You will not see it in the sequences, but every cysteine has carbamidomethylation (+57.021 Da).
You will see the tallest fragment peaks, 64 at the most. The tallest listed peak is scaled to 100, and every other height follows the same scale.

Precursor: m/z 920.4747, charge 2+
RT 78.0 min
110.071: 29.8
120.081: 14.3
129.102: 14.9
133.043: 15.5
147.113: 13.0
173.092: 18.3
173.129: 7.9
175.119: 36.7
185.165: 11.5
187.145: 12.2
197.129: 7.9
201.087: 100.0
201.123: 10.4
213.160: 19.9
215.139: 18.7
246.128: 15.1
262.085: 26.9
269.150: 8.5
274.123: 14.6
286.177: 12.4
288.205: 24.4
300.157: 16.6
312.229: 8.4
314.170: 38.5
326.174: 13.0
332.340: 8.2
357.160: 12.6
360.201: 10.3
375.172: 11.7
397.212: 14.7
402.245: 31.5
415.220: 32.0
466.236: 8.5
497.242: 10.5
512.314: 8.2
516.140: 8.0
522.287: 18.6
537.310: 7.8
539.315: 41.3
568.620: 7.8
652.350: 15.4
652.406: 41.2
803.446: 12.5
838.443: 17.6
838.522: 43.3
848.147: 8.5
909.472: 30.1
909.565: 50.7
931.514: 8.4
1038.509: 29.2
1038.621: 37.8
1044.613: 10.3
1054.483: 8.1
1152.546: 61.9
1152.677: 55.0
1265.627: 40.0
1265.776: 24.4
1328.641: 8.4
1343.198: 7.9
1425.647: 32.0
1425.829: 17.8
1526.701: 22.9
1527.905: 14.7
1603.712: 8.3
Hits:
* AELTCLNEASVLHNLR (prob. 0.90)
Formula: C77H130N24O26S; Calculated monoisotopic mass: 1838.9309 Da; Bonds covered: 7 of 15; Precursor neutral mass: 1838.935 Da
Peak assignments:
110.071: 29.8 = immonium H
120.081: 14.3 = n/a
129.102: 14.9 = n/a
133.043: 15.5 = immonium C(cam)
147.113: 13.0 = n/a
173.092: 18.3 = a2+
173.129: 7.9 = n/a
175.119: 36.7 = y1+
185.165: 11.5 = n/a
187.145: 12.2 = n/a
197.129: 7.9 = n/a
201.087: 100.0 = b2+
201.123: 10.4 = n/a
213.160: 19.9 = n/a
215.139: 18.7 = n/a
246.128: 15.1 = n/a
262.085: 26.9 = n/a
269.150: 8.5 = n/a
274.123: 14.6 = n/a
286.177: 12.4 = a3+
288.205: 24.4 = y2+
300.157: 16.6 = n/a
312.229: 8.4 = n/a
314.170: 38.5 = b3+
326.174: 13.0 = n/a
332.340: 8.2 = n/a
357.160: 12.6 = int(LTC-H2O)
360.201: 10.3 = n/a
375.172: 11.7 = int(LTC)
397.212: 14.7 = b4-H2O+
402.245: 31.5 = y3+
415.220: 32.0 = b4+
466.236: 8.5 = n/a
497.242: 10.5 = n/a
512.314: 8.2 = n/a
516.140: 8.0 = n/a
522.287: 18.6 = y4-NH3+
537.310: 7.8 = n/a
539.315: 41.3 = y4+
568.620: 7.8 = n/a
652.350: 15.4 = n/a
652.406: 41.2 = n/a
803.446: 12.5 = n/a
838.443: 17.6 = n/a
838.522: 43.3 = n/a
848.147: 8.5 = n/a
909.472: 30.1 = n/a
909.565: 50.7 = n/a
931.514: 8.4 = n/a
1038.509: 29.2 = n/a
1038.621: 37.8 = n/a
1044.613: 10.3 = n/a
1054.483: 8.1 = n/a
1152.546: 61.9 = n/a
1152.677: 55.0 = n/a
1265.627: 40.0 = n/a
1265.776: 24.4 = n/a
1328.641: 8.4 = n/a
1343.198: 7.9 = n/a
1425.647: 32.0 = n/a
1425.829: 17.8 = n/a
1526.701: 22.9 = n/a
1527.905: 14.7 = n/a
1603.712: 8.3 = n/a

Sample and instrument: Sample origin: Homo sapiens. Experimental condition: clinical group: histologically normal; time: adult; material: colon; extract: SDS-PAGE gel protein fractionation; method: gel fractionation, LTQ Orbitrap Elite; fraction: 05. Fragmentation | HCD.